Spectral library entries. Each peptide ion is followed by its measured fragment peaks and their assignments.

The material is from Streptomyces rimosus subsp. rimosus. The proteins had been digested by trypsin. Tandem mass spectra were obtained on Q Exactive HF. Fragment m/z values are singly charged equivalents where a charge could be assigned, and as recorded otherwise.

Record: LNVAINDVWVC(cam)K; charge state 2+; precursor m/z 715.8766
101.072 13
110.072 25
120.081 12
129.103 9 y1-H2O
130.087 4 y1-NH3
136.076 19
141.103 5
143.119 11 int VA-CO
147.113 9 y1
157.134 8 int AI-CO
159.092 8 imm. W
169.098 4
171.113 9 int VA
173.129 17
175.120 13
183.113 12
185.129 8 int AI
186.124 7 int NV-CO
200.140 9 a2
201.124 5
211.108 13 b2-NH3
214.119 7 int NV
228.135 100 b2
260.108 4 int VC(cam)
279.099 5
282.182 8
285.156 15 int NVA
289.133 4 y2-H2O
299.172 5 int AIN
307.144 39 y2
327.204 31 b3
329.147 12 int NDV
343.163 5 int IND
353.220 10
381.213 6 b4-NH3
398.241 12 b4
406.214 23 y3
513.269 6
515.226 8 int NDVW
592.292 31 y4
614.300 8
634.369 21
673.391 8
691.360 14 y5
699.350 7
739.342 4
745.444 8
776.442 5
786.476 9
798.418 5
806.389 8 y6
909.515 6
920.431 27 y7
945.535 5
958.520 4
959.529 6
1033.518 23 y8
1095.567 8
1104.554 29 y9
1112.528 6
1117.593 11
1183.556 10
1203.627 10 y10
1332.606 4
Estimated confidence: secure, 99%

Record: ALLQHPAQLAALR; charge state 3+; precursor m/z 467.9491
101.072 8 imm. Q
102.056 6
110.072 100 imm. H
115.087 5
120.082 33
129.067 4
129.103 24
130.066 9
130.087 8
131.119 5
136.076 7
143.118 5
147.113 9
157.134 48 a2
158.093 5 y1-NH3
159.092 5
169.098 6
169.134 10
171.114 5
173.129 7
175.120 24 y1
183.150 14
185.093 6
185.129 16 b2
186.034 6
187.108 16
187.145 6
189.135 6
197.129 10
199.181 4
201.124 6
204.135 6
211.145 8
226.119 7
227.103 6
235.121 6
241.156 5
242.151 4
245.077 5
248.115 4
249.099 10
254.150 9
271.170 5
274.188 11
359.241 5 y3
361.199 4
379.209 14 int LQH
420.260 4 y8^2
430.279 12 y4
466.281 6
543.365 7 y5
671.403 5
693.905 7
694.373 6
725.332 5
742.429 10
796.375 6
839.511 63 y8
933.466 36
958.561 14
976.570 14 y9
1287.734 11
1306.632 6
1351.688 9
Estimated confidence: secure, 99%

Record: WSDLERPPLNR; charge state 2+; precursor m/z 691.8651
102.056 1 imm. E
110.072 4
112.088 1 imm. R-NH3
120.081 2
129.103 3
130.065 1
136.076 3
147.113 2
157.134 2
159.092 5 imm. W
169.097 2
175.120 8 y1
185.129 2
195.077 1
201.123 2
213.088 1
240.135 2
248.161 1
263.140 1
267.109 2
279.099 2
301.188 4
362.136 4
362.184 1
380.146 4
389.144 1 b3
421.209 4
433.209 1
461.203 2
479.217 1
491.140 1
500.256 2
571.295 1
579.332 1 y5-NH3
596.354 7 y5
620.285 1
628.314 8
683.851 2
727.386 7
731.371 3
752.455 3 y6
787.379 2 b6
791.385 5
814.420 1
840.469 5
864.476 1 y7-NH3
889.438 2
904.469 4
994.582 10 y8
1092.580 2 y9-NH3
1109.617 2 y9
1126.467 2
1179.615 2 y10-NH3
1197.506 2
1208.616 1 b10
1347.666 3
1364.704 7
1382.719 100 parent
Estimated confidence: probable, 95%

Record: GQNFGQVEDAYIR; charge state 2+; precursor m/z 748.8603
110.072 4
120.081 11 imm. F
129.066 6
129.103 4
136.076 3 imm. Y
141.066 4
152.035 4
158.093 3 a2
169.061 18 b2-NH3
169.134 10
175.120 19 y1
185.166 2
186.088 53 b2
197.129 4
213.160 3
217.098 3
226.083 3
234.124 21 int NF-CO
243.110 3 int QN
245.095 3
262.119 10 int NF
265.094 3
271.177 4 y2-NH3
283.105 15 b3-NH3
288.204 7 y2
300.131 24 b3
302.115 3
312.157 13
319.141 3 int NFG
333.156 3 int FGQ
343.147 3
385.152 5
402.179 6
413.145 4
419.204 6 a4
430.172 5 b4-NH3
447.200 9 b4
451.267 7 y3
470.168 2
501.306 3
502.308 5
522.305 36 y4
603.291 3
637.332 18 y5
731.355 3 b7
740.346 4 parent-NH3^2
766.375 44 y6
786.449 7
865.443 50 y7
940.460 2
975.494 4 y8-H2O
975.503 3
976.478 7 y8-NH3
988.452 3
993.501 18 y8
1033.499 7 y9-NH3
1050.524 100 y9
1071.536 5
1136.588 7
1197.594 35 y10
1283.658 3
1294.610 6 y11-NH3
1299.645 3
1311.637 28 y11
Estimated confidence: secure, 99%